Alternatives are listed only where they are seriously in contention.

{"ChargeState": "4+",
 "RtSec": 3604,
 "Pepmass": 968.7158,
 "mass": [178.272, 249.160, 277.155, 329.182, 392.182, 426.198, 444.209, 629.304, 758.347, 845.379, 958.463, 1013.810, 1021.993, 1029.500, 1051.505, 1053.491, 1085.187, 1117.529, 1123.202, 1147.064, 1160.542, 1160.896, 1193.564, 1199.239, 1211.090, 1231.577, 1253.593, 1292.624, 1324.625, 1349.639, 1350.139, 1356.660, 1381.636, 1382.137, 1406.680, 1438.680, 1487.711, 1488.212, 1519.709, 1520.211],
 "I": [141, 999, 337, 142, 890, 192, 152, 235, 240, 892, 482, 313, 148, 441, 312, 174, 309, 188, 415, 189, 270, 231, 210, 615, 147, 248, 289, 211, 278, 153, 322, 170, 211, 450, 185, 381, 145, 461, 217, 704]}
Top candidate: IYDLNTIYIDYQ(+0.98)HLSM(+15.99)RENGALAMAISEQYYR - 45% / IYDLNTIYIDYQHLSM(+15.99)REN(+0.98)GALAMAISEQYYR - 45%
Protein's organism: Saccharomyces cerevisiae | Measured neutral mass: 3870.834 Da
What each peak is under the best match:
249.16,a(2)
277.16,b(2)
329.18,LNT internal
392.18,b(3)
444.21,DLNT internal
629.30,y(4)
758.35,y(5)
845.38,y(6)
958.46,y(7)
1013.81,y(25)³⁺
1029.50,y(8)
1051.51,y(26)³⁺
1053.49,y(18)²⁺
1085.19,y(27)³⁺
1123.20,y(28)³⁺
1160.54,y(9)
1160.90,y(29)³⁺
1199.24,y(30)³⁺
1231.58,y(10)
1253.59,y(31)³⁺
1292.62,y(22)-CH4SO²⁺
1324.63,y(22)²⁺
1350.14,y(23)-CH4SO²⁺
1356.66,b(23)²⁺
1382.14,y(23)²⁺
1406.68,y(24)-CH4SO²⁺
1438.68,y(24)²⁺
1488.21,y(25)-CH4SO²⁺
1520.21,y(25)²⁺

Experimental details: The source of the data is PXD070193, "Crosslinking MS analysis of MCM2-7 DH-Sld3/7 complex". Origin (species): Saccharomyces cerevisiae. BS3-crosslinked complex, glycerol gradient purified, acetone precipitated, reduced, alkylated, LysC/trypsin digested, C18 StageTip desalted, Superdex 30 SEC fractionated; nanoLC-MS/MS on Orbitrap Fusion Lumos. Conditions of this sample: run type: fraction series; material: purified MCM2-7 double hexamer-Sld3/Sld7 protein complex; treatment: BS3 crosslinking; dose: 5 mM BS3; extract: tryptic peptides, size exclusion enriched crosslinked peptides; fraction: SEC fraction 6. Proteins were cut into peptides with trypsin. The mass spectrometer was Orbitrap Fusion Lumos.